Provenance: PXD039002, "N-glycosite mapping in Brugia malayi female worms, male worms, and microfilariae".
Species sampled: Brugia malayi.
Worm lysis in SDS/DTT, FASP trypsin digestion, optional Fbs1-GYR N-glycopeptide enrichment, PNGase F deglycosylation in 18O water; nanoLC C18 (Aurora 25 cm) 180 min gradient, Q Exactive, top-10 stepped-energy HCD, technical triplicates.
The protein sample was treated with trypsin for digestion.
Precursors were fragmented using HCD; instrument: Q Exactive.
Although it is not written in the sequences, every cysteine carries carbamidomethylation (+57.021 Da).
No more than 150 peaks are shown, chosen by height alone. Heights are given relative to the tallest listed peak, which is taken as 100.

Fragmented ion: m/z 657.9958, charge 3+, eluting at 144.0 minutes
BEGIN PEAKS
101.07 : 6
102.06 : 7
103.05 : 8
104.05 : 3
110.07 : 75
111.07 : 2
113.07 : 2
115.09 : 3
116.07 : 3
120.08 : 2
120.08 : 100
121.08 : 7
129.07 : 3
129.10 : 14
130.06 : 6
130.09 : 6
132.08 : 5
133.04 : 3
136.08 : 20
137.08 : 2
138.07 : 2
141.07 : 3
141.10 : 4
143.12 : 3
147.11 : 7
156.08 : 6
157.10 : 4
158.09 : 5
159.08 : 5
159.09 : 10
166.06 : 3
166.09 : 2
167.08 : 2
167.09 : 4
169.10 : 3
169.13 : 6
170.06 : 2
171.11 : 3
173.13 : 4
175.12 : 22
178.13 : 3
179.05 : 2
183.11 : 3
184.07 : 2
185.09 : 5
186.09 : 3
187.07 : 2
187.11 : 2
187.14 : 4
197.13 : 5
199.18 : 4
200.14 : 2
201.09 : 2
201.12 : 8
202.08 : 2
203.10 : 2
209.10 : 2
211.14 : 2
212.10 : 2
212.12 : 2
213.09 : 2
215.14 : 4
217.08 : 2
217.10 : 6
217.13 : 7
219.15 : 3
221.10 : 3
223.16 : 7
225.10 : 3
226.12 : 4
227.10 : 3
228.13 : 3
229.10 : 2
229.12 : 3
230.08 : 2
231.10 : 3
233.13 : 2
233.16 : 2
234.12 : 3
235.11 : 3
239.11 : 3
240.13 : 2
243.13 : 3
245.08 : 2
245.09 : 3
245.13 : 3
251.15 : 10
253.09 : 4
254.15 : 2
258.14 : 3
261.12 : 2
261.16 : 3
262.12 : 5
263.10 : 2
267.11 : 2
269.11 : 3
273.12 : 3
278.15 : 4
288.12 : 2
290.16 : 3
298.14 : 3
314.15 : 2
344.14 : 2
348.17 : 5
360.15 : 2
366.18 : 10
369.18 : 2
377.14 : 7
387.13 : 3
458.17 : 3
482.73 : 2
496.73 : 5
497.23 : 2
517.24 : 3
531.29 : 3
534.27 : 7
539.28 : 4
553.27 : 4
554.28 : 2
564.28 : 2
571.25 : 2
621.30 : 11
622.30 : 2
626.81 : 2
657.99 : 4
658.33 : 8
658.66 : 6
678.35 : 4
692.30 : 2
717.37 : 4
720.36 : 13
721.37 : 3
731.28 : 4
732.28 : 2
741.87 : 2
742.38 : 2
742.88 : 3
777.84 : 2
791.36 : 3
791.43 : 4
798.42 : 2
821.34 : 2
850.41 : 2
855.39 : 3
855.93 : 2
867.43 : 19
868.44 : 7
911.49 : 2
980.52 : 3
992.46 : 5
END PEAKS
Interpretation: FNDIHLDHIFVSPFDR 99%
Chemical formula: C92H130N24O25
Calculated monoisotopic mass: 1970.9639 Da
Precursor mass error: +0.8 ppm
Backbone bonds with an ion: 11 of 15
Source protein: Phosphoglycerate mutase family protein (Bm6322, A0A4E9FJB8)
Location: 53-68
Taxon: Brugia malayi
Observed mass: 1970.966 Da
Peaks accounted for:
y1 175.12
y4 534.27
y5 621.30
y6 720.36
y7 867.43
y8 980.52
y12²⁺ 741.87
y13²⁺ 798.42
y14²⁺ 855.93
b2 262.12
b3 377.14
b5²⁺ 314.15
b7 855.39
b8 992.46
b8²⁺ 496.73
b9²⁺ 553.27
b10²⁺ 626.81
y1-NH3 158.09
y2-NH3 273.12
y4-NH3 517.24
y7-NH3 850.41
b2-NH3 245.09
a2 234.12
parent³⁺ 657.99
internal SP-CO 157.10
internal SP-H2O 167.08
internal VS-H2O 169.10
internal SP 185.09
internal VS 187.11
internal DI-CO 201.12
internal ND-CO 202.08
internal PF-CO 217.13
internal IH-CO 223.16
internal DH-CO 225.10
internal DI 229.12
internal ND 230.08
internal IF-CO 233.16
internal FD-CO 235.11
internal PF 245.13
internal IH 251.15
internal DH 253.09
internal IF 261.16
internal FD 263.10
internal PFD 360.15
internal DIH 366.18
imm(H) 110.07
imm(F) 120.08
imm(H) iso1 111.07
imm(F) iso1 121.08
b8²⁺ iso1 497.23
y5 iso1 622.30
parent³⁺ iso1 658.33
parent³⁺ iso2 658.66
y6 iso1 721.37
y12²⁺ iso1 742.38
y12²⁺ iso2 742.88
y7 iso1 868.44